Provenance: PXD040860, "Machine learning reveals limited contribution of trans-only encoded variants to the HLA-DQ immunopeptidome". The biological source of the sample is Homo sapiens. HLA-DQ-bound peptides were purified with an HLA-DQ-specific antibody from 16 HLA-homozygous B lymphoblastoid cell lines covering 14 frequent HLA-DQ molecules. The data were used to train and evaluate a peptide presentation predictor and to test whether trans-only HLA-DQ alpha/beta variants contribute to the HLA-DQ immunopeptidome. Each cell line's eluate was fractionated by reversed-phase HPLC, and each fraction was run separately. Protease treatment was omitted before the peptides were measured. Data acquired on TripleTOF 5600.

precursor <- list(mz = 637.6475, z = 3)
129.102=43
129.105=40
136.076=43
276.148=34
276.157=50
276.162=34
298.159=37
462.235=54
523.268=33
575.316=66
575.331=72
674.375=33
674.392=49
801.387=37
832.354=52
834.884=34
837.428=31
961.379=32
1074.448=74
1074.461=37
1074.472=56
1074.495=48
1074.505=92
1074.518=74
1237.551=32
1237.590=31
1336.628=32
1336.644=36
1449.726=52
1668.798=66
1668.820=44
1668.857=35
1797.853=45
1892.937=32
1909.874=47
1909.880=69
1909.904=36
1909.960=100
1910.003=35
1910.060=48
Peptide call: IESREEGASDYVLWKE
Confidence: near certain
Precursor mass error: +7.8 ppm; Bonds covered: 8 of 15; Species: Homo sapiens; Neutral mass: 1909.921 Da
Annotation: Imm-Y 136.076 | y2+ 276.157 | y3+ 462.235 | y4+ 575.316 | y5+ 674.392 | b7+ 801.387 | y14++ 834.884 | y6+ 837.428 | b10+ 1074.472 | b11+ 1237.551 | b12+ 1336.628 | b13+ 1449.726 | y14+ 1668.798 | y15+ 1797.853